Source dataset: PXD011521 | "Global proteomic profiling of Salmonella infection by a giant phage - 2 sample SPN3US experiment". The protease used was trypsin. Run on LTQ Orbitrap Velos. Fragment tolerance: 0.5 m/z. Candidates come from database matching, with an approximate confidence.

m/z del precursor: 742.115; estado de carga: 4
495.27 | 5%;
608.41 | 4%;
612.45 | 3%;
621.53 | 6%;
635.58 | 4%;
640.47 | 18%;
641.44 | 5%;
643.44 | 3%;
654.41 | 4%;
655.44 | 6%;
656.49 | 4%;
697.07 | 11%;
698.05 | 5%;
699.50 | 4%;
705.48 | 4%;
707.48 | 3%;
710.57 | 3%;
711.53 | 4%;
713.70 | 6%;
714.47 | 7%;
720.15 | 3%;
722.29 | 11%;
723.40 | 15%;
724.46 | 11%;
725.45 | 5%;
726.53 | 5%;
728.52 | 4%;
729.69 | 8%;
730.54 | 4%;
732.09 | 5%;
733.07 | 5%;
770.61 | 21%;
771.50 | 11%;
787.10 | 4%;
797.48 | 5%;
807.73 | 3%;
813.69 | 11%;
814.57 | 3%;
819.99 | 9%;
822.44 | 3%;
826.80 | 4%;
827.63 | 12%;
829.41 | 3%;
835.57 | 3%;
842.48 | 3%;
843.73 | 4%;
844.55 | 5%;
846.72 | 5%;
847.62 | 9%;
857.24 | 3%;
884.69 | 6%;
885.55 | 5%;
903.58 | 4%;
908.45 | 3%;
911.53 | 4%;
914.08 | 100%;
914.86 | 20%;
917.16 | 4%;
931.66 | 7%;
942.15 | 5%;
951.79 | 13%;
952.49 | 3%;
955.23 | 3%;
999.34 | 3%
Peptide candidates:
1. LLSDVQGEKIDEVFIGSC[+57.0215]MTNIGHFR (confidence 99%)
Matched intensity: 38%
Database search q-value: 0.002
Observed mass: 2964.431 Da
Order not shown by the fragments: S3-V5, Q6-E8, K9-E12, G16-R26
Peak labels:
495.27 | 5% n/a;
608.41 | 4% n/a;
612.45 | 3% n/a;
621.53 | 6% n/a;
635.58 | 4% n/a;
640.47 | 18% y11++;
641.44 | 5% n/a;
643.44 | 3% n/a;
654.41 | 4% n/a;
655.44 | 6% n/a;
656.49 | 4% n/a;
697.07 | 11% y12++;
698.05 | 5% n/a;
699.50 | 4% n/a;
705.48 | 4% n/a;
707.48 | 3% n/a;
710.57 | 3% n/a;
711.53 | 4% n/a;
713.70 | 6% n/a;
714.47 | 7% n/a;
720.15 | 3% n/a;
722.29 | 11% n/a;
723.40 | 15% n/a;
724.46 | 11% n/a;
725.45 | 5% n/a;
726.53 | 5% n/a;
728.52 | 4% n/a;
729.69 | 8% n/a;
730.54 | 4% n/a;
732.09 | 5% n/a;
733.07 | 5% n/a;
770.61 | 21% y13++;
771.50 | 11% n/a;
787.10 | 4% n/a;
797.48 | 5% n/a;
807.73 | 3% n/a;
813.69 | 11% y21+++;
814.57 | 3% n/a;
819.99 | 9% y14++;
822.44 | 3% n/a;
826.80 | 4% n/a;
827.63 | 12% n/a;
829.41 | 3% n/a;
835.57 | 3% n/a;
842.48 | 3% b8;
843.73 | 4% n/a;
844.55 | 5% n/a;
846.72 | 5% n/a;
847.62 | 9% n/a;
857.24 | 3% n/a;
884.69 | 6% n/a;
885.55 | 5% n/a;
903.58 | 4% n/a;
908.45 | 3% n/a;
911.53 | 4% n/a;
914.08 | 100% y24+++;
914.86 | 20% n/a;
917.16 | 4% n/a;
931.66 | 7% n/a;
942.15 | 5% n/a;
951.79 | 13% y25+++;
952.49 | 3% n/a;
955.23 | 3% n/a;
999.34 | 3% n/a